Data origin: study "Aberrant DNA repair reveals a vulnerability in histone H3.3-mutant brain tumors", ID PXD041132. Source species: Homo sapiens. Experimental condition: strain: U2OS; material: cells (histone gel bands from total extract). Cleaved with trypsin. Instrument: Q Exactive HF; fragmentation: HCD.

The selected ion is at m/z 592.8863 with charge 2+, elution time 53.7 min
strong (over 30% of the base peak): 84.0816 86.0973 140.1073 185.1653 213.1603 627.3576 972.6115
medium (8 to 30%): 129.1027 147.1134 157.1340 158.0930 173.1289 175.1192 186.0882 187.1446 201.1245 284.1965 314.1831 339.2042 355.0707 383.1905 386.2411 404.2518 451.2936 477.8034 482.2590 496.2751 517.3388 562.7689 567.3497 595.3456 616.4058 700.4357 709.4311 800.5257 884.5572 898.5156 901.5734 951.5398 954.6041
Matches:
1. VIATK[Propionyl]VLGTVK: likely
2. VLATK[Propionyl]VLGTVK: long shot
The I/L forms fit the peaks equally well.
Measured neutral mass: 1183.758 Da
Labelled peaks, taking the likeliest candidate:
* 84.0816 = immonium K-NH3
* 86.0973 = immonium L/I
* 129.1027 = y1-H2O
* 147.1134 = y1
* 173.1289 = int(TV-CO)
* 185.1653 = a2
* 201.1245 = int(TV)
* 213.1603 = b2
* 284.1965 = b3
* 386.2411 = y4-H2O
* 404.2518 = y4
* 451.2936 = y8++
* 477.8034 = y9-H2O++
* 517.3388 = y5
* 616.4058 = y6
* 800.5257 = y7
* 901.5734 = y8
* 954.6041 = y9-H2O
* 972.6115 = y9